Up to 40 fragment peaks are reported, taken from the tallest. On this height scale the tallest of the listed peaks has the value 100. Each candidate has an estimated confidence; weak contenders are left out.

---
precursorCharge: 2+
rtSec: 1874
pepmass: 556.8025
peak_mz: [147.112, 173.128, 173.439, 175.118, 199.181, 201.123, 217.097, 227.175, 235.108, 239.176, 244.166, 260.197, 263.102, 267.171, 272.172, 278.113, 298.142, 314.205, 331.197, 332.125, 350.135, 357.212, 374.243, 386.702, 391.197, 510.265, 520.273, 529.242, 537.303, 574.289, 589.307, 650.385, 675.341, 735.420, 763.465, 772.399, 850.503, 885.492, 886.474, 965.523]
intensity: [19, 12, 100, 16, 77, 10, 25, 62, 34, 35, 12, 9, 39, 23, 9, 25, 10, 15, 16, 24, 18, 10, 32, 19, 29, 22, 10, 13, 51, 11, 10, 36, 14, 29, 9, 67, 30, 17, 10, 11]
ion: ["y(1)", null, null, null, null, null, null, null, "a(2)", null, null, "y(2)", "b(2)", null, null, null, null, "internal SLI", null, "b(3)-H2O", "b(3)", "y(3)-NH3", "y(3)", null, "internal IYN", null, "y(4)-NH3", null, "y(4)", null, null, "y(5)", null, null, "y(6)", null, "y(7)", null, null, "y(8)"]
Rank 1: FDSLIYNLK 99%
Elemental formula: C53H81N11O15; Monoisotopic mass: 1111.5914 Da; Precursor error: -0.8 ppm; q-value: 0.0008; Precursor neutral mass: 1111.590 Da; Residues the ladder does not order: none

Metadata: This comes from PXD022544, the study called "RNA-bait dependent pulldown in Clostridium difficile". Species: Clostridioides difficile 630. RNA-binding proteins of Clostridium difficile strain 630 were captured from cell lysate with biotinylated bait RNAs on streptavidin beads and identified by mass spectrometry. Conditions of this sample: strain: 630; material: cell lysate; extract: RNA-bait pull-down eluate (streptavidin beads). Enzyme used for proteolysis: trypsin. Fragment spectra were generated by HCD and measured on Orbitrap Fusion.